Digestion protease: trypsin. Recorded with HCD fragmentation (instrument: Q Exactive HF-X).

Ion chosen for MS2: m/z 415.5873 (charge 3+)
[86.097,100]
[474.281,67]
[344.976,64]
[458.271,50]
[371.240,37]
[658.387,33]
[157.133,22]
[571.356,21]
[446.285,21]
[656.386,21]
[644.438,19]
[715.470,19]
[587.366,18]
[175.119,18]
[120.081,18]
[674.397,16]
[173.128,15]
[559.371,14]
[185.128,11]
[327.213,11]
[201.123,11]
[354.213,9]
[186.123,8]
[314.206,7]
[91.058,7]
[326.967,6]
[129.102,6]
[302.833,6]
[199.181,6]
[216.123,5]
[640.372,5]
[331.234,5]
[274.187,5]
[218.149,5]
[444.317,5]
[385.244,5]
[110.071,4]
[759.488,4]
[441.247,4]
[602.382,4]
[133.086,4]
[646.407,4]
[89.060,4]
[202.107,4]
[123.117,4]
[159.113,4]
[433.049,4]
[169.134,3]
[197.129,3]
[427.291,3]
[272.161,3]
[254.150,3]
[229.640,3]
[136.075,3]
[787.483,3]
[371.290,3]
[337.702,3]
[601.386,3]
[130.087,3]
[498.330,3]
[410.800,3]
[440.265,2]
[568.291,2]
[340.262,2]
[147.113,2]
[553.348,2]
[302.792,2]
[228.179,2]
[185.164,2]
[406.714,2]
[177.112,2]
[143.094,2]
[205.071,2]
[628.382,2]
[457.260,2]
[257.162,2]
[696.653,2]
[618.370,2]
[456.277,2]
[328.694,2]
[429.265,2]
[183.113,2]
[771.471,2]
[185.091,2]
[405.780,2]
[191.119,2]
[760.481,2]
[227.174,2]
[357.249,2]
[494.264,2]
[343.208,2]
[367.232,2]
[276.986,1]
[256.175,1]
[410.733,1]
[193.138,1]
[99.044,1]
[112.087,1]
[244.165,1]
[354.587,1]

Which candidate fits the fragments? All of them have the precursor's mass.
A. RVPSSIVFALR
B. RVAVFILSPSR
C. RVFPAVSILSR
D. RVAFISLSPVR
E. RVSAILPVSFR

Answer: D
The b and y ion matches total 4 for A, 3 for B, 2 for C, 16 for D and 3 for E.

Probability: 0.99
Fragment matches:
y1+ 175.119
y2+ 274.187
y3+ 371.240
y3++ 186.123
y4+ 458.271
y4++ 229.640
y5+ 571.356
y6+ 658.387
y7+ 771.471
b2+ 256.175
b3+ 327.213
b4+ 474.281
b5+ 587.366
b6+ 674.397
b6++ 337.702
b7+ 787.483
y2-NH3+ 257.162
y3-NH3+ 354.213
y4-H2O+ 440.265
y4-NH3+ 441.247
y5-H2O+ 553.348
y6-H2O+ 640.372
b2-NH3++ 120.081
b6-H2O+ 656.386
b6-H2O++ 328.694
a2+ 228.179
a4+ 446.285
a5+ 559.371
a7+ 759.488
PV-CO internal 169.134
IS-CO internal 173.128
IS-H2O internal 183.113
SP internal 185.091
PV internal 197.129
IS internal 201.123
ISL internal 314.206
immonium L/I 86.097
immonium R-NH3 112.087
Likely interfering peptide: IASLLLAK, 2+, precursor 414.78. Ions: y1+ 147.113, b2+ 185.128, y2+ 218.149, b3+ 272.161, y3+ 331.234, b4+ 385.244, y4+ 444.317, b5+ 498.330, y6+ 644.438, y7+ 715.470